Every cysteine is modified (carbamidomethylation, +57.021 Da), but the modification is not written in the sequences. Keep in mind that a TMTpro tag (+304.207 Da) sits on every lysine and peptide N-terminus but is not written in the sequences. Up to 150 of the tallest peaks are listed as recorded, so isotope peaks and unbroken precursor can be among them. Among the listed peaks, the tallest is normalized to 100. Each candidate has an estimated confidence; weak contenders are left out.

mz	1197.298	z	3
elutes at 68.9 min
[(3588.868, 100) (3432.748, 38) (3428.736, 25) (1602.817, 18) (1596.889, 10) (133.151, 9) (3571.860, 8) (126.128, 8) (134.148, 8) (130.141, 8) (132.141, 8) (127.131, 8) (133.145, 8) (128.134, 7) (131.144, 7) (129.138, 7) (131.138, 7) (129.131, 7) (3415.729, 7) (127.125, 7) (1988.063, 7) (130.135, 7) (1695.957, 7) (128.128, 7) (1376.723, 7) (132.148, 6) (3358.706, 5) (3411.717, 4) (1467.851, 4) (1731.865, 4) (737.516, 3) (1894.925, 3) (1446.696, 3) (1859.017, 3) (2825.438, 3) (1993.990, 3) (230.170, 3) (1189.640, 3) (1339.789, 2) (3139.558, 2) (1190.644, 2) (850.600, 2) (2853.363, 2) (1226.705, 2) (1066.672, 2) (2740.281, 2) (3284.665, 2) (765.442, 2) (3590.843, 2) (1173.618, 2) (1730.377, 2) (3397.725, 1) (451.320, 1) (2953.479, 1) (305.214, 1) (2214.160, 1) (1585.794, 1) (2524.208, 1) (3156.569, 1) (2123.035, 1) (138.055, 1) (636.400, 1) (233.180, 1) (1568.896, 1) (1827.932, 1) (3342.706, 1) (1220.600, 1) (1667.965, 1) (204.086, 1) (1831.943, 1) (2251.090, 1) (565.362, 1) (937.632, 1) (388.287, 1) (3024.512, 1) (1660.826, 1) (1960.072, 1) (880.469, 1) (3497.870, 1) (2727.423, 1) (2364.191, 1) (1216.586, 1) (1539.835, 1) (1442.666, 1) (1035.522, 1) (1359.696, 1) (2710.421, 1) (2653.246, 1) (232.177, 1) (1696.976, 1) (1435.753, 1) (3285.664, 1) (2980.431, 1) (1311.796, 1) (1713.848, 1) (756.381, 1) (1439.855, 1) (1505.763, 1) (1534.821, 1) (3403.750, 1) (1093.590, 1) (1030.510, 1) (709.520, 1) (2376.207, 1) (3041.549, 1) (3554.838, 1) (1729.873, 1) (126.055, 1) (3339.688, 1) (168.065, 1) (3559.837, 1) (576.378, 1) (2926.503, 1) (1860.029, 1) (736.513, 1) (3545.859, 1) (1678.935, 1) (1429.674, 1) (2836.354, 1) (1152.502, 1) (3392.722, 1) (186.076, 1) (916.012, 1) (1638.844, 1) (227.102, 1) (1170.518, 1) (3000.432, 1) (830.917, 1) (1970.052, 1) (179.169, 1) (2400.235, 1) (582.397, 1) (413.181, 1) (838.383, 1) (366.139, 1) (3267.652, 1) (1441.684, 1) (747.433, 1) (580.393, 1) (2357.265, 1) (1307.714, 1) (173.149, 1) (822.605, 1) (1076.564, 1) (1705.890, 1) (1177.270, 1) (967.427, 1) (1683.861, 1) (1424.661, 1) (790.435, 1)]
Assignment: KLSECLQEVYEPEWPGRDEANK, probability 0.99
Explained intensity: 49%; Bond coverage: 20 of 21; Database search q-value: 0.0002; Protein match: Myc box-dependent-interacting protein 1 (Bin1, O08839); Protein positions: 81-102; Observed mass: 3588.872 Da; Residues whose order the peaks leave open: G16-R17
Explained peaks: 126.13 reporter | 127.13 reporter | 127.13 reporter | 128.13 reporter | 128.13 reporter | 129.13 reporter | 129.14 reporter | 130.14 reporter | 130.14 reporter | 131.14 reporter | 131.14 reporter | 132.14 reporter | 132.15 reporter | 133.15 reporter | 133.15 reporter | 134.15 reporter | 305.21 tag ion | 413.18 int PEW | 451.32 y1 | 565.36 y2 | 636.40 y3 | 709.52 a1 | 737.52 b1 | 747.43 y4-H2O | 765.44 y4 | 790.44 b8-NH3^2+ | 822.61 a2 | 850.60 b2 | 880.47 y5 | 937.63 b3 | 1066.67 b4 | 1076.56 y7-NH3 | 1093.59 y7 | 1173.62 y8-NH3 | 1226.71 b5 | 1311.80 a6 | 1339.79 b6 | 1359.70 y9-NH3 | 1376.72 y9 | 1439.86 a7 | 1467.85 b7 | 1505.76 y10 | 1568.90 a8 | 1585.79 y11-NH3 | 1596.89 b8 | 1602.82 y11 | 1667.97 a9 | 1678.94 b9-NH3 | 1695.96 b9 | 1713.85 y12-H2O | 1731.87 y12 | 1859.02 b10 | 1860.03 b10 M+1 | 1894.93 y13 | 1960.07 a11 | 1970.05 b11-H2O | 1988.06 b11 | 1993.99 y14 | 2123.04 y15 | 2214.16 b13 | 2251.09 y16 | 2364.19 y17 | 2400.24 b14 | 2524.21 y18 | 2653.25 y19 | 2710.42 b17 | 2740.28 y20 | 2825.44 b18 | 2836.35 y21-NH3 | 2853.36 y21 | 3139.56 b21

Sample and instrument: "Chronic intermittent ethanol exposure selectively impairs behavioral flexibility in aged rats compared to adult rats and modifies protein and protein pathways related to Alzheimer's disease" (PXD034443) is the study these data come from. Organism(s): Rattus norvegicus. The sample: material: hippocampus; time: young adult (8 weeks old at start); tmt mix: ethanol gavage and water gavage rats; fraction: 24. Cleaved with trypsin. MS instrument: Q Exactive HF.